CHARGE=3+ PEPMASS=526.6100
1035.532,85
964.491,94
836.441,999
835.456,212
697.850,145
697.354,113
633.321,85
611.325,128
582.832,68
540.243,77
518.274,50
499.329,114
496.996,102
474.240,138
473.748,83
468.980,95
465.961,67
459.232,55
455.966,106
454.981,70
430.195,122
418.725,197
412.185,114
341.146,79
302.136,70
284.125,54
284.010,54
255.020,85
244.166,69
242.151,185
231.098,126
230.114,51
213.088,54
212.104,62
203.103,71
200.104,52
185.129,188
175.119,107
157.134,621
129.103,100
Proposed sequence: ALGATEAQPQGHLQ(deam)R (probable, 95%)
Modifications: deamidation on Q14 | Molecular formula: C66H108N22O23 | Theoretical neutral mass: 1576.7958 Da | Mass error: +7.9 ppm | Backbone bonds with an ion: 8 of 14 | Source protein: Class A basic helix-loop-helix protein 15 (BHLHA15, Q7RTS1)
Peak identities:
m/z 157.134: a2
m/z 175.119: y1
m/z 185.129: b2
m/z 200.104: int. AQ
m/z 203.103: int. TE-CO
m/z 212.104: int. GAT-H2O
m/z 213.088: int. TE-H2O
m/z 230.114: int. GAT
m/z 231.098: int. TE
m/z 242.151: b3
m/z 284.125: int. ATE-H2O
m/z 302.136: int. ATE
m/z 418.725: y7++
m/z 430.195: int. TEAQ
m/z 474.240: y8-NH3++
m/z 518.274: y9++
m/z 611.325: y5
m/z 633.321: y11++
m/z 697.354: y13++
m/z 697.850: y13++ isotope
m/z 836.441: y7
m/z 964.491: y8
m/z 1035.532: y9

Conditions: Sampled organism(s): Homo sapiens. Fragmentation type: HCD.